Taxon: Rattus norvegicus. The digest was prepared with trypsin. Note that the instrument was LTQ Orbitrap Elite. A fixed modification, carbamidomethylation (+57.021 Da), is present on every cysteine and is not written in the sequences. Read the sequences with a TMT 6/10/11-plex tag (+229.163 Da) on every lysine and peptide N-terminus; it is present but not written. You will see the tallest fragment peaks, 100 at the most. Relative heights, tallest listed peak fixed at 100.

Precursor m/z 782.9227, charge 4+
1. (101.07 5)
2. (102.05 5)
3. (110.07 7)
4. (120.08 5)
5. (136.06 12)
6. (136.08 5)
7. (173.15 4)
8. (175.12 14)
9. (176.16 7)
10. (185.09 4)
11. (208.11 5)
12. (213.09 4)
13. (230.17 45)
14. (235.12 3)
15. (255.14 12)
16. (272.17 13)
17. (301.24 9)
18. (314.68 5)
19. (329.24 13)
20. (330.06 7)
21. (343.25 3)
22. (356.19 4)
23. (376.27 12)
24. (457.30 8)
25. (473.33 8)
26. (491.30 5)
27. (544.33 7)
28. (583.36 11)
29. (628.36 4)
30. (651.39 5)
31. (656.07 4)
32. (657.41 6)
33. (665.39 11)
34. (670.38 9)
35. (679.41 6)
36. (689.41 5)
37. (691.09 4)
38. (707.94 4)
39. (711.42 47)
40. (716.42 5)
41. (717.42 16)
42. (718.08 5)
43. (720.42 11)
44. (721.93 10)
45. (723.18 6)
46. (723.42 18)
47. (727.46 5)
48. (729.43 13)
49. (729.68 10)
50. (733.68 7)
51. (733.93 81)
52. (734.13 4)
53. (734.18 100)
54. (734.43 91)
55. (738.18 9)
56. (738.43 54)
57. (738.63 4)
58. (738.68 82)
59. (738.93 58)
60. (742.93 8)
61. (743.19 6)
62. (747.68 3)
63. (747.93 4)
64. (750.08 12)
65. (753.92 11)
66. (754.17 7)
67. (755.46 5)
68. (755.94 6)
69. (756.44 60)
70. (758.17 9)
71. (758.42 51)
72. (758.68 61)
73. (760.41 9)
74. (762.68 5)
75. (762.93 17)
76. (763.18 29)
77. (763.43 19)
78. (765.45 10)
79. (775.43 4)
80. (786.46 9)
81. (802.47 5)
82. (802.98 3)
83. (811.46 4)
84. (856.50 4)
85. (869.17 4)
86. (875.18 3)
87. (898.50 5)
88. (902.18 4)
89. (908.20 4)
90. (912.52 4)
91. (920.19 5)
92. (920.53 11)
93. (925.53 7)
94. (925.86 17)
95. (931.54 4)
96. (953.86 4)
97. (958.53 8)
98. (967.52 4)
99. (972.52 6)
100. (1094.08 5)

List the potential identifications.
VQSLEGEKLS[+79.9663]PKS[+79.9663]DISPLTPR
Est. probability: 95%
Other possibilities: VQSLEGEKLS[+79.9663]PKSDIS[+79.9663]PLTPR (5%)

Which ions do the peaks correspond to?
101.07	immonium Q
102.05	immonium E
175.12	y1
230.17	tag ion
255.14	y2-NH3
272.17	y2
301.24	a1
329.24	b1
356.19	y3-NH3
457.30	b2
544.33	b3
583.36	y5
657.41	b4
665.39	b8^2
670.38	y6
711.42	y11-H3PO4^2
721.93	b9^2
756.44	b10-H3PO4^2
758.42	precursor-H3PO4^4
758.68	precursor-H3PO4^4 iso1
760.41	y11^2
786.46	b5
898.50	y8
967.52	y9-H3PO4
972.52	b7

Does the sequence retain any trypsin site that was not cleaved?
2, after K8 and K12.

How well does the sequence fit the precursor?
The m/z calculates to 782.9208, so the error is +2.5 ppm.